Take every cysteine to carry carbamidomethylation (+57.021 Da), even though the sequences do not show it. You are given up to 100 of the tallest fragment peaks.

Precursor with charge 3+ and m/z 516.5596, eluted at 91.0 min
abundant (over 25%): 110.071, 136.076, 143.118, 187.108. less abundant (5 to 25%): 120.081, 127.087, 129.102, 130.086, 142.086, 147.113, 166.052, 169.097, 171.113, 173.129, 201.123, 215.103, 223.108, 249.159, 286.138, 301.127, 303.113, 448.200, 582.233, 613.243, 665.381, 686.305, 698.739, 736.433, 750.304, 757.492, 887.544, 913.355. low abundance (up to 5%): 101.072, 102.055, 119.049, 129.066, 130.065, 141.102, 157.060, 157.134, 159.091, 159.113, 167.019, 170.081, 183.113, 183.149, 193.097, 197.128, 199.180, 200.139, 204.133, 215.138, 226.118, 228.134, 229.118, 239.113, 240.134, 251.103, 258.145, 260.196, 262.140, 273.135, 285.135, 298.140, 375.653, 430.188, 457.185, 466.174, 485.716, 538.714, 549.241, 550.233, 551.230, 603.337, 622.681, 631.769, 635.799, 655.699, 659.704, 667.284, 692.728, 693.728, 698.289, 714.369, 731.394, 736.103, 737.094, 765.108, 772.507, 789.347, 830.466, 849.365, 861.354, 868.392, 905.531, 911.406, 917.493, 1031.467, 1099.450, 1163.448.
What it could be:
- DVAVSYYHFYHM(ox): 0.99
PTMs: oxidation on M12; Molecular formula: C73H94N16O20S; Calculated monoisotopic mass: 1546.6551 Da; Mass error: +1.2 ppm; Share of listed intensity explained: 59%; Cleavages seen: 10 of 11
Peak identities: 102.055 = y1-CH4SO | 110.071 = imm(H) | 120.081 = imm(F) | 136.076 = imm(Y) | 143.118 = internal VA-CO | 166.052 = y1 | 171.113 = internal VA | 187.108 = a2 | 215.103 = b2 | 223.108 = internal SY-CO | 239.113 = y2-CH4SO | 251.103 = internal SY | 258.145 = a3 | 273.135 = internal YH-CO | 285.135 = internal HF | 286.138 = b3 | 301.127 = internal YH | 303.113 = y2 | 375.653 = y5++ | 448.200 = internal YHF | 457.185 = y6++ | 466.174 = y3 | 538.714 = y7++ | 549.241 = y4-CH4SO | 550.233 = y8-CH4SO++ | 582.233 = y8++ | 613.243 = y4 | 631.769 = y9++ | 667.284 = y10++ | 686.305 = y5-CH4SO | 750.304 = y5 | 849.365 = y6-CH4SO | 913.355 = y6 | 1163.448 = y8

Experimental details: Sampled organism(s): Homo sapiens. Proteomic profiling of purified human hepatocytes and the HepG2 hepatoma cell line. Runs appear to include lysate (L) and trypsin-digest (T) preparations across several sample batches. Recorded for this sample: method: Q Exactive, LC-MS/MS. Fragmented by HCD.